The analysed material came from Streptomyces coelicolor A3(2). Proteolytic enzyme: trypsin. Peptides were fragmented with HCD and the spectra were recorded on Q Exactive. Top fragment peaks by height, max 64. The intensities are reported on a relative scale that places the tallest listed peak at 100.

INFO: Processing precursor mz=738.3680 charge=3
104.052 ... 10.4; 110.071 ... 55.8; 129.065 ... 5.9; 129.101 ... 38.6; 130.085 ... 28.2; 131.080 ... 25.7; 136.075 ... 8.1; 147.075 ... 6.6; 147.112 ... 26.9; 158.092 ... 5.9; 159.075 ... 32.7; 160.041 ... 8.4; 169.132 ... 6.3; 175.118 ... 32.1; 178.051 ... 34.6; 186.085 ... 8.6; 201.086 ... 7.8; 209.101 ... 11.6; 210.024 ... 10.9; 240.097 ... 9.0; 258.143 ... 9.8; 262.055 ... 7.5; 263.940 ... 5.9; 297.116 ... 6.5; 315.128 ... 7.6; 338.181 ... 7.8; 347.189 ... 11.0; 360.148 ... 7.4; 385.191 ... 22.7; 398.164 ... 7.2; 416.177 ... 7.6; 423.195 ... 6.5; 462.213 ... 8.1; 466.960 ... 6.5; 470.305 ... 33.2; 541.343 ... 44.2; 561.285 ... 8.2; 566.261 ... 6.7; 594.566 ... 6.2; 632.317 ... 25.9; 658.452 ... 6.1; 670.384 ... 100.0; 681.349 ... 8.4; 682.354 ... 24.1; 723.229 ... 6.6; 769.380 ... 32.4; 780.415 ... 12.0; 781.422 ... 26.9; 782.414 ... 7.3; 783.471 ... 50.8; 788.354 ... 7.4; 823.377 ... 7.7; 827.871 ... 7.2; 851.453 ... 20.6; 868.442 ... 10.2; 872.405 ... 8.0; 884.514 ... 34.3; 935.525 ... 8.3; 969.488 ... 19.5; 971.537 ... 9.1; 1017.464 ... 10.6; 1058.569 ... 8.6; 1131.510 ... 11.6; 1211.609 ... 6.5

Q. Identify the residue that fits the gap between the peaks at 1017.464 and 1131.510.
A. A difference of 114.046 is observed; it matches asparagine (N), residue mass 114.043.

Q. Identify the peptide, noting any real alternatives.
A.
  MGNERVTTQNLTVHAVDAEK | 0.99

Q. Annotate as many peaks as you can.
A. 104.05 (imm(M)), 110.07 (imm(H)), 129.10 (y1-H2O), 130.09 (y1-NH3), 147.11 (y1), 258.14 (y2-H2O), 338.18 (int TVH), 347.19 (y3), 385.19 (y7^2), 423.20 (int HAVD), 462.21 (y4), 561.29 (y5), 566.26 (b10^2), 632.32 (y6), 769.38 (y7), 788.35 (b7), 868.44 (y8), 969.49 (y9), 1017.46 (b9), 1131.51 (b10)

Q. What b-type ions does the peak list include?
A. b7, b9 and b10.

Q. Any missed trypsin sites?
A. The chain stayed uncut after R5, which makes 1.